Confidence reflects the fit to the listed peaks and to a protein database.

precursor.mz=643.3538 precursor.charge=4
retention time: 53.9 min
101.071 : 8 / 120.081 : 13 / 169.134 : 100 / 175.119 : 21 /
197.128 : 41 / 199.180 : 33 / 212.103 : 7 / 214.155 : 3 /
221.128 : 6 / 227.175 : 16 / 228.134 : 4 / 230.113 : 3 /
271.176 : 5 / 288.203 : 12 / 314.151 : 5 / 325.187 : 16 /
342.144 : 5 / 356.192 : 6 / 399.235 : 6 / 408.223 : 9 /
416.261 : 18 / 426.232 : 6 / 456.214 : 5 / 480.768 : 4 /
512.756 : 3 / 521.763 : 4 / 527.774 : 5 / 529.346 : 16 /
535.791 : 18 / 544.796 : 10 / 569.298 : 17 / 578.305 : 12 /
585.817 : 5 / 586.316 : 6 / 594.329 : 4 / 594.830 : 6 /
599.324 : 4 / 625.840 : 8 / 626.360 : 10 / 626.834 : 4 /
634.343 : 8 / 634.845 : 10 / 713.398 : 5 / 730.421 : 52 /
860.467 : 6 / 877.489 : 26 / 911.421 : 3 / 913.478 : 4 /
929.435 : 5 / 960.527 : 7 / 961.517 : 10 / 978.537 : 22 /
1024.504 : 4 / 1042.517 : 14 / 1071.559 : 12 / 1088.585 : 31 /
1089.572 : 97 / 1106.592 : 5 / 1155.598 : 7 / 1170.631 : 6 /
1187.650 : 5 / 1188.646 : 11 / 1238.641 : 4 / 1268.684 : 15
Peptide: LLEGEENRITIPVQTFSNLQIR
Conf.: 95%
Modified residues: none
Chemical formula: C113H188N32O36
Calculated mass: 2569.3864 Da
Error: -0.1 ppm
Intensity explained: 82%
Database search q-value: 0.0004
Source protein: Glial fibrillary acidic protein (GFAP, P14136)
Order not shown by the fragments: E3-T10, P12-V13, S17-N18
Ions assigned: 101.071 is imm Q, 120.081 is imm F, 169.134 is internal PV-CO, 175.119 is y1, 197.128 is internal PV, 199.180 is a2, 212.103 is internal QT-H2O, 227.175 is b2, 228.134 is internal VQ, 230.113 is internal QT, 271.176 is y2-NH3, 288.203 is y2, 325.187 is internal PVQ, 356.192 is internal NLQ, 399.235 is y3-NH3, 416.261 is y3, 426.232 is internal PVQT, 480.768 is y8-H2O^2+, 529.346 is y4, 544.796 is y9-H2O^2+, 569.298 is b10-H2O^2+, 578.305 is b10^2+, 594.329 is y10-H2O^2+, 625.840 is b11-H2O^2+, 626.360 is y5-NH3, 634.845 is b11^2+, 713.398 is y6-NH3, 730.421 is y6, 860.467 is y7-NH3, 877.489 is y7, 960.527 is y8-H2O, 961.517 is y8-NH3, 978.537 is y8, 1088.585 is y9-H2O, 1089.572 is y9-NH3, 1106.592 is y9, 1155.598 is b10, 1187.650 is y10-H2O, 1188.646 is y10-NH3, 1268.684 is b11

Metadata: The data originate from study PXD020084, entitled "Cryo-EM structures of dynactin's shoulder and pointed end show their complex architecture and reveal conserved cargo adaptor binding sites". Species: Homo sapiens. Sample details: run type: fraction series; material: purified dynactin complex from brain; treatment: BS3 crosslinking; dose: 1.5 mM BS3; time: 2 hours crosslinking at 4 °C; extract: peptide size exclusion crosslink enrichment; fraction: SEC fraction 10. Proteins were proteolysed with trypsin. The peptides were measured on Orbitrap Fusion Lumos.